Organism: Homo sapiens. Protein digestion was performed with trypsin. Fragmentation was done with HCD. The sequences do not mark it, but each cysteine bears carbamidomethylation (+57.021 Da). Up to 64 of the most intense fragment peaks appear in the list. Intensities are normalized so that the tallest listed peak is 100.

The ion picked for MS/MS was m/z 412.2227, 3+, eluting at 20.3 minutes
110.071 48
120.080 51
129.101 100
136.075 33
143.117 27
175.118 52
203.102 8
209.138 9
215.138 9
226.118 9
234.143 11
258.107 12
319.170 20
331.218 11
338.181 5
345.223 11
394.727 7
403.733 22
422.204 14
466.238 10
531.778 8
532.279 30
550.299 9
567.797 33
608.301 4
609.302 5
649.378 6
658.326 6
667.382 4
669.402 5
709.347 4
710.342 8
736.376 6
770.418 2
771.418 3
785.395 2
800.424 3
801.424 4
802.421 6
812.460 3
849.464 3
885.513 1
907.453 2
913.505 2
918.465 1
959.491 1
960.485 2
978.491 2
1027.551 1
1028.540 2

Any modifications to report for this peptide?
No, nothing to report.

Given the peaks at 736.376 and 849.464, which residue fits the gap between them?
Taking the difference yields 113.088, in agreement with leucine or isoleucine (L/I), residue mass 113.084.

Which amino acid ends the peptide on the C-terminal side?
Lysine (K).

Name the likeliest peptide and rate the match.
KAGEIWKGMSK
Reliability: very high
Lower-ranked matches: n/a

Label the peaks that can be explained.
234.143 [y2] | 422.204 [y4] | 550.299 [y5] | 736.376 [y6] | 849.464 [y7] | 129.101 [y1-18] | 960.485 [y8-18] | 120.080 [b3-18(2+)]

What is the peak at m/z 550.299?
m/z: 550.299 | Ion: y5 | Description: the last 5 residues (KGMSK), charge 1+

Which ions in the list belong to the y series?
y2, y4, y5, y6 and y7.

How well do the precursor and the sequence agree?
Compared with the calculated m/z (412.2253), the error amounts to -6.2 ppm.